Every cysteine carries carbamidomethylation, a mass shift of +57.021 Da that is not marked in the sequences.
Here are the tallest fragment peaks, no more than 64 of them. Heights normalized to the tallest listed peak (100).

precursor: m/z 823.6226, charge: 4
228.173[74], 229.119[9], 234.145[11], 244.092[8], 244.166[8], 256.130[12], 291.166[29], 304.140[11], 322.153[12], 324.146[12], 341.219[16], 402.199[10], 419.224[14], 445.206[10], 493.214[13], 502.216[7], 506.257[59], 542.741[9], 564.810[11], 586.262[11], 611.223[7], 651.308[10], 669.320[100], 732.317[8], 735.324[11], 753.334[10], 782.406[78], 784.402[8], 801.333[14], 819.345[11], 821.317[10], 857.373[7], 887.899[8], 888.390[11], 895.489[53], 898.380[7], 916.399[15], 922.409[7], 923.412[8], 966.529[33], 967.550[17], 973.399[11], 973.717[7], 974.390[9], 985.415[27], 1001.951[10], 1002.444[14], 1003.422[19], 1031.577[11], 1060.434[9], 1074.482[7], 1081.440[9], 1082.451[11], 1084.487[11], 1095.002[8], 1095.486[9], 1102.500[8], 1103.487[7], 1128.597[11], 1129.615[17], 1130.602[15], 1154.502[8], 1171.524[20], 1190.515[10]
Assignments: 234.145 (y2); 291.166 (y3); 419.224 (y4); 506.257 (y5); 669.320 (y6); 782.406 (y7); 895.489 (y8); 966.529 (y9); 888.390 (y15^2+); 1002.444 (y17^2+); 1095.486 (y19^2+); 322.153 (b3); 753.334 (b7); 916.399 (b8); 1003.422 (b9); 502.216 (b9^2+); 1102.500 (b10); 402.199 (y4-NH3); 651.308 (y6-H2O); 304.140 (b3-H2O); 735.324 (b7-H2O); 898.380 (b8-H2O); 985.415 (b9-H2O); 493.214 (b9-H2O^2+); 1084.487 (b10-H2O); 542.741 (b10-H2O^2+); 1171.524 (b11-H2O); 586.262 (b11-H2O^2+); 229.119 (internal-VE); 244.092 (internal-DQ); 324.146 (internal-HW)
Peptide matches:
#1 SPHWGSTYSVSVVETDYDQYALLYSQGSK and an aluminium ion in place of three protons (+23.958 Da), position not fixed by the fragments - 90%
Measured neutral mass: 3290.461 Da

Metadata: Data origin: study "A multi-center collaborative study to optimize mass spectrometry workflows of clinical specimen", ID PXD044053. Sample source (organism): Homo sapiens. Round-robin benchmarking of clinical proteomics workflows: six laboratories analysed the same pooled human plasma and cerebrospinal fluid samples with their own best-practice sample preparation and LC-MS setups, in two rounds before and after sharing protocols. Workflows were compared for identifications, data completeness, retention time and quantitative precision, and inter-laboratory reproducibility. The peptides result from digestion with trypsin. Precursors were fragmented using HCD.